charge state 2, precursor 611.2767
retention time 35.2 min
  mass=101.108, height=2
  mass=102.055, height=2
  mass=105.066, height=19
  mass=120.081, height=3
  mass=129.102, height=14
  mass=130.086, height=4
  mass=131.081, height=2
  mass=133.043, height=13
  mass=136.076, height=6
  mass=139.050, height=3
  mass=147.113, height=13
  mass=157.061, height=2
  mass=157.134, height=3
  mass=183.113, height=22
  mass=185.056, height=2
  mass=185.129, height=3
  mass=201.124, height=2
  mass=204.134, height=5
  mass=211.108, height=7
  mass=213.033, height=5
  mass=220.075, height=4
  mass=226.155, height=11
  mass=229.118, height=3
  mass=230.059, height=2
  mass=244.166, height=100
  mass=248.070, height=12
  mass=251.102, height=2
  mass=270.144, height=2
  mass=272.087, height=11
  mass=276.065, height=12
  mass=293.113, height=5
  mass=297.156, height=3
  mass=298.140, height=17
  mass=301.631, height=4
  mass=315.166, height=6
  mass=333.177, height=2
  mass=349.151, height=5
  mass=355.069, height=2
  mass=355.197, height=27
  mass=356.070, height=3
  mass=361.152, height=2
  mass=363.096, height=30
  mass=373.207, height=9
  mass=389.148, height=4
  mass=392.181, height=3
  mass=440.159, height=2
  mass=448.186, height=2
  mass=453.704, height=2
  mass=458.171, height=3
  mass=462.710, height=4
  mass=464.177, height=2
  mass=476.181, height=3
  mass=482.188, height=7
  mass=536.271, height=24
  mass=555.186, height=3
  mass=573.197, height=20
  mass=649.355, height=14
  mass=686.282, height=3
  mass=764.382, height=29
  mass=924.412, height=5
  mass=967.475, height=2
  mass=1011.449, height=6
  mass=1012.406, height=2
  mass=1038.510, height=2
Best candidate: [Gln->pyro-Glu]-QVSC[Carbamidomethyl]DIYEPK
Estimated confidence: 99%
Calculated monoisotopic mass: 1220.5383 Da
Explained intensity: 81%
Cleavages seen: 8 of 9
Neutral mass: 1220.539 Da
Explained peaks: 244.166 -> y2, 363.096 -> int SC[Carbamidomethyl]D, 764.382 -> y6, 355.197 -> y3-18, 536.271 -> y4, 183.113 -> a2, 573.197 -> b5, 298.140 -> b3, 129.102 -> y1-18, 649.355 -> y5, 147.113 -> y1, 133.043 -> immonium C(cam), 276.065 -> int C[Carbamidomethyl]D, 248.070 -> int SC[Carbamidomethyl], 226.155 -> y2-18, 373.207 -> y3, 211.108 -> b2, 136.076 -> immonium Y, 1011.449 -> y8, 924.412 -> y7, 293.113 -> int YE, 130.086 -> y1-17, 389.148 -> int C[Carbamidomethyl]DI, 220.075 -> int SC[Carbamidomethyl]-28, 462.710 -> y7^2, 686.282 -> b6, 458.171 -> b4, 476.181 -> int SC[Carbamidomethyl]DI, 392.181 -> int DIY, 555.186 -> b5-18, 229.118 -> int DI, 440.159 -> b4-18, 101.108 -> immonium K, 102.055 -> immonium E, 270.144 -> a3, 201.124 -> int DI-28, 453.704 -> y7-18^2, 230.059 -> int SC[Carbamidomethyl]-18

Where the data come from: The analysed material came from Xenopus laevis. Sample details: material: calvaria bone (frontoparietal); time: stage NF60 (metamorphic tadpole). The proteins were cleaved with trypsin. MS instrument: Q Exactive HF-X | fragmentation: HCD.